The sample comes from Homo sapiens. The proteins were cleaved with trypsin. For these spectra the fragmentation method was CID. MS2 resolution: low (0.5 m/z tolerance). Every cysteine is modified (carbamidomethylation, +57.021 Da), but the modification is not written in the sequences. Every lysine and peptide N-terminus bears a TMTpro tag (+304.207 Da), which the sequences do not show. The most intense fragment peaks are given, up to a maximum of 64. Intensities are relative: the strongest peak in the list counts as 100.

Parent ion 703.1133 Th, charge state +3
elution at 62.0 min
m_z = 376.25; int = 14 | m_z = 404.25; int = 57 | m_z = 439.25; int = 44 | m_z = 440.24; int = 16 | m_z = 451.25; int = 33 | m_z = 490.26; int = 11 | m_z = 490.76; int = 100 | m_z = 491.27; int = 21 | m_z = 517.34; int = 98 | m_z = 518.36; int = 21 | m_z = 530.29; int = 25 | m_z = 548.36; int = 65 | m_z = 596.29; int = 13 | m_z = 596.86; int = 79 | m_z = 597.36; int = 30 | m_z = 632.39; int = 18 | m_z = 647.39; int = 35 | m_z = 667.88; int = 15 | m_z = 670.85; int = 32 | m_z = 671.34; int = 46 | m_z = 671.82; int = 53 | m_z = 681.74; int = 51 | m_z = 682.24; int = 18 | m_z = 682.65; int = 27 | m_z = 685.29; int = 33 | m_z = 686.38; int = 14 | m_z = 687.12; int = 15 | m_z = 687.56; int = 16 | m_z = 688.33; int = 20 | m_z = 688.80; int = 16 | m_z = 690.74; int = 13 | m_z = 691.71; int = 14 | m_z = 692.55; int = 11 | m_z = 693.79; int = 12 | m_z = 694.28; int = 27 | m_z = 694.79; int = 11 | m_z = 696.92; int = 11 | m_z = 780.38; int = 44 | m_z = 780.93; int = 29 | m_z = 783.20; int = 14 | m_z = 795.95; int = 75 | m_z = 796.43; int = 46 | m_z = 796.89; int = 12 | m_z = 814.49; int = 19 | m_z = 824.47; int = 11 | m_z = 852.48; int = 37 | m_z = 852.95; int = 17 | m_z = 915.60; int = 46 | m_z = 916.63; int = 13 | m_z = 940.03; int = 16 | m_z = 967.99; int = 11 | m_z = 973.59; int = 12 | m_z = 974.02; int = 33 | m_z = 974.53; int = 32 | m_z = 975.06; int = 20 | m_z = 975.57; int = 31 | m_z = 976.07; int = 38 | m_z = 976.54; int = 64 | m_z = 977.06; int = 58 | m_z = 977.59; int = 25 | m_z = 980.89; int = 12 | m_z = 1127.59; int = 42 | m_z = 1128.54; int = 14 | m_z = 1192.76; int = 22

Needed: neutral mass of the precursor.
2106.318 Da, which is the difference m/z − 1.00728 multiplied by 3.

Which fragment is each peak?
b2	517.34
y5^2	596.86
y9^2	795.95
y2	548.36
b1	404.25
b6	915.60
b9^2	780.38
b8	1127.59
y10^2	852.48
y6^2	647.39
y1	451.25
y5	1192.76
b2+i	518.36
b5	814.49
a1	376.25
b8+i	1128.54
b6+i	916.63
y7^2	696.92

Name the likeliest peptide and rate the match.
VIPTVTPDKPK
Chance of being right: 99%

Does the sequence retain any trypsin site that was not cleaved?
It has none.

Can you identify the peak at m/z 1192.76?
The peak at m/z 1192.76 comes from y5, that is, the last 5 residues (PDKPK), charge 1+.

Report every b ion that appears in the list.
b1, b2, b5, b6, b8 and b9.